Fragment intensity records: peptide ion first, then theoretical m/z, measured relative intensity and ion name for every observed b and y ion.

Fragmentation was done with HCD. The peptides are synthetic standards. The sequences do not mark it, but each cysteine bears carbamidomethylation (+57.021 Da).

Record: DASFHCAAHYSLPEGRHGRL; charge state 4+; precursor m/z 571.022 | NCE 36
132.10 / 4 <y1>,
187.07 / 41 <b2>,
241.65 / 1 <y4 2+>,
274.10 / 19 <b3>,
345.22 / 2 <y3>,
348.21 / 70 <y6 2+>,
395.15 / 1 <b7 2+>,
461.25 / 41 <y8 2+>,
474.58 / 17 <y12 3+>,
482.28 / 12 <y4>,
498.26 / 4 <y13 3+>,
499.20 / 16 <b9 2+>,
517.80 / 12 <y9 2+>,
521.94 / 4 <y14 3+>,
558.23 / 7 <b5>,
561.31 / 86 <y10 2+>,
575.29 / 35 <y15 3+>,
580.73 / 4 <b10 2+>,
620.97 / 64 <y16 3+>,
624.25 / 5 <b11 2+>,
642.84 / 100 <y11 2+>,
670.00 / 14 <y17 3+>,
695.41 / 4 <y6>,
699.01 / 21 <y18 3+>,
711.37 / 26 <y12 2+>,
718.26 / 5 <b6>,
746.89 / 16 <y13 2+>,
782.41 / 27 <y14 2+>,
789.30 / 9 <b7>,
860.34 / 17 <b8>,
862.43 / 35 <y15 2+>,
921.50 / 4 <y8>,
930.96 / 4 <y16 2+>,
997.39 / 1 <b9>

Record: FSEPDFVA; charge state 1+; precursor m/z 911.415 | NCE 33
189.12 / 13 <y2>,
235.11 / 58 <b2>,
336.19 / 9 <y3>,
364.15 / 27 <b3>,
461.20 / 17 <b4>,
548.27 / 100 <y5>,
576.23 / 35 <b5>,
723.30 / 23 <b6>

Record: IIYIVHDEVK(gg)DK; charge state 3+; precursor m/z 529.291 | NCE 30
147.11 / 3 <y1>,
227.18 / 13 <b2>,
262.14 / 4 <y2>,
390.24 / 4 <b3>,
492.74 / 26 <y7 2+>,
504.28 / 5 <y3>,
542.28 / 27 <y8 2+>,
598.82 / 10 <y9 2+>,
603.35 / 2 <y4>,
680.35 / 100 <y10 2+>,
732.39 / 5 <y5>,
736.89 / 24 <y11 2+>,
847.42 / 16 <y6>,
984.47 / 19 <y7>,
1083.54 / 10 <y8>,
1196.63 / 1 <y9>

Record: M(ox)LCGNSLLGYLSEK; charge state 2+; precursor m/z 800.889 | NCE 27
147.11 / 19 <y1>,
261.13 / 52 <b2>,
276.16 / 5 <y2>,
363.19 / 49 <y3>,
421.16 / 41 <b3>,
476.27 / 32 <y4>,
639.33 / 18 <y5>,
670.83 / 14 <y12 2+>,
696.36 / 78 <y6>,
809.44 / 54 <y7>,
905.42 / 6 <b8>,
922.52 / 18 <y8>,
1009.56 / 34 <y9>,
1123.60 / 24 <y10>,
1180.62 / 86 <y11>,
1340.65 / 100 <y12>

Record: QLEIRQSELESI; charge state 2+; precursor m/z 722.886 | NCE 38
132.10 / 100 <y1>,
219.13 / 100 <y2>,
242.15 / 15 <b2>,
371.19 / 27 <b3>,
640.38 / 16 <b5>,
855.47 / 15 <b7>,
961.49 / 15 <y8>,
984.51 / 93 <b8>,
1074.58 / 21 <y9>,
1097.59 / 22 <b9>,
1203.62 / 33 <y10>,
1226.64 / 39 <b10>

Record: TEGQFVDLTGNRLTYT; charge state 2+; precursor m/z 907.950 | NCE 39
120.07 / 2 <y1>,
231.10 / 100 <b2>,
283.13 / 9 <y2>,
288.12 / 21 <b3>,
416.18 / 20 <b4>,
563.25 / 6 <b5>,
653.36 / 7 <y5>,
662.31 / 1 <b6>,
767.40 / 5 <y6>,
824.43 / 28 <y7>,
925.47 / 32 <y8>,
1038.56 / 52 <y9>,
1153.58 / 50 <y10>,
1252.65 / 30 <y11>,
1318.64 / 1 <b12>,
1399.72 / 18 <y12>,
1527.78 / 1 <y13>,
1584.80 / 6 <y14>

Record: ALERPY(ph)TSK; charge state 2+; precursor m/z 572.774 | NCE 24
147.11 / 80 <y1>,
185.13 / 28 <b2>,
234.14 / 39 <y2>,
314.17 / 7 <b3>,
335.19 / 16 <y3>,
416.19 / 53 <y6 2+>,
470.27 / 53 <b4>,
480.71 / 30 <y7 2+>,
499.72 / 6 <b8 2+>,
537.26 / 27 <y8 2+>,
675.27 / 49 <y5>,
810.35 / 19 <b6>,
831.38 / 19 <y6>,
911.40 / 58 <b7>,
960.42 / 20 <y7>,
998.43 / 100 <b8>

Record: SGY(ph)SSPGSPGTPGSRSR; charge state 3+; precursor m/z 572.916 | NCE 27
145.06 / 4 <b2>,
330.18 / 3 <y6 2+>,
388.09 / 18 <b3>,
457.74 / 17 <y9 2+>,
475.12 / 6 <b4>,
501.26 / 3 <y10 2+>,
529.77 / 7 <y11 2+>,
562.15 / 6 <b5>,
578.30 / 100 <y12 2+>,
621.81 / 25 <y13 2+>,
659.36 / 1 <y6>,
665.33 / 38 <y14 2+>,
786.84 / 12 <y15 2+>,
803.26 / 1 <b8>,
815.35 / 2 <y16 2+>

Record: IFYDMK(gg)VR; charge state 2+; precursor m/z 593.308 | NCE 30
175.12 / 8 <y1>,
261.16 / 22 <b2>,
274.19 / 5 <y2>,
324.19 / 2 <y4 2+>,
424.22 / 1 <b3>,
463.23 / 6 <y6 2+>,
516.33 / 7 <y3>,
536.77 / 5 <y7 2+>,
647.37 / 25 <y4>,
762.39 / 40 <y5>,
925.46 / 100 <y6>,
1072.52 / 28 <y7>

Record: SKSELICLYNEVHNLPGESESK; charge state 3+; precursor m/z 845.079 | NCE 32
147.11 / 16 <y1>,
216.13 / 48 <b2>,
234.14 / 34 <y2>,
303.17 / 7 <b3>,
363.19 / 6 <y3>,
432.21 / 9 <b4>,
450.22 / 17 <y4>,
545.29 / 9 <b5>,
549.26 / 10 <y10 2+>,
636.28 / 9 <y6>,
658.38 / 11 <b6>,
720.34 / 4 <y13 2+>,
733.34 / 100 <y7>,
801.87 / 7 <y14 2+>,
818.41 / 5 <b7>,
844.41 / 5 <b14 2+>,
846.42 / 19 <y8>,
858.42 / 5 <y15 2+>,
900.95 / 3 <b15 2+>,
931.49 / 5 <b8>,
938.43 / 15 <y16 2+>,
960.46 / 24 <y9>,
994.97 / 11 <y17 2+>,
1051.51 / 6 <y18 2+>,
1094.56 / 4 <b9>,
1097.52 / 29 <y10>,
1116.04 / 4 <y19 2+>,
1159.55 / 6 <y20 2+>,
1196.59 / 10 <y11>,
1325.63 / 6 <y12>,
1337.64 / 6 <b11>,
1436.71 / 4 <b12>,
1439.68 / 9 <y13>,
1602.74 / 6 <y14>

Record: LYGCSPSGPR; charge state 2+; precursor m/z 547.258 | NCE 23
175.12 / 1 <y1>,
277.15 / 28 <b2>,
329.19 / 1 <y3>,
334.18 / 7 <b3>,
409.18 / 2 <y8 2+>,
490.72 / 23 <y9 2+>,
494.21 / 4 <b4>,
513.28 / 14 <y5>,
581.24 / 3 <b5>,
600.31 / 15 <y6>,
760.34 / 8 <y7>,
817.36 / 100 <y8>,
980.43 / 10 <y9>

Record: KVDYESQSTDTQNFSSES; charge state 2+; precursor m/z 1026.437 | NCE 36
106.05 / 15 <y1>,
228.17 / 24 <b2>,
235.09 / 39 <y2>,
322.12 / 36 <y3>,
343.20 / 67 <b3>,
409.16 / 39 <y4>,
506.26 / 33 <b4>,
556.22 / 18 <y5>,
577.25 / 15 <b10 2+>,
627.78 / 33 <b11 2+>,
635.30 / 100 <b5>,
670.27 / 12 <y6>,
691.81 / 18 <b12 2+>,
722.34 / 52 <b6>,
748.83 / 33 <b13 2+>,
822.36 / 67 <b14 2+>,
850.39 / 94 <b7>,
937.43 / 42 <b8>,
1038.47 / 39 <b9>,
1153.50 / 79 <b10>,
1254.55 / 24 <b11>,
1382.61 / 30 <b12>,
1496.65 / 15 <b13>

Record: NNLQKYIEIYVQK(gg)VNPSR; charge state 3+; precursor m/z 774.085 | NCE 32
175.12 / 12 <y1>,
229.09 / 27 <b2>,
262.15 / 4 <y2>,
342.18 / 21 <b3>,
359.20 / 52 <y3>,
407.73 / 7 <y6 2+>,
470.24 / 8 <b4>,
471.76 / 6 <y7 2+>,
473.25 / 56 <y4>,
502.26 / 16 <b8 2+>,
521.29 / 17 <y8 2+>,
558.81 / 12 <b9 2+>,
572.32 / 71 <y5>,
598.33 / 5 <b5>,
602.83 / 5 <y9 2+>,
640.34 / 4 <b10 2+>,
761.39 / 18 <b6>,
814.45 / 64 <y6>,
874.48 / 16 <b7>,
874.97 / 4 <b13 2+>,
926.01 / 3 <y14 2+>,
942.51 / 100 <y7>,
981.53 / 5 <b15 2+>,
990.04 / 5 <y15 2+>,
1003.52 / 56 <b8>,
1041.58 / 56 <y8>,
1046.58 / 3 <y16 2+>,
1116.60 / 38 <b9>,
1204.64 / 35 <y9>,
1279.67 / 17 <b10>,
1317.73 / 6 <y10>,
1378.74 / 7 <b11>,
1446.77 / 5 <y11>,
1506.80 / 5 <b12>

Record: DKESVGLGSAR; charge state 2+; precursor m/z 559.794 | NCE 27
175.12 / 8 <y1>,
244.13 / 63 <b2>,
246.16 / 3 <y2>,
333.19 / 6 <y3>,
373.17 / 64 <b3>,
390.21 / 40 <y4>,
460.20 / 17 <b4>,
502.28 / 72 <y10 2+>,
503.29 / 17 <y5>,
559.27 / 46 <b5>,
616.29 / 4 <b6>,
659.38 / 36 <y7>,
729.38 / 10 <b7>,
746.42 / 98 <y8>,
786.40 / 1 <b8>,
875.46 / 100 <y9>,
944.47 / 1 <b10>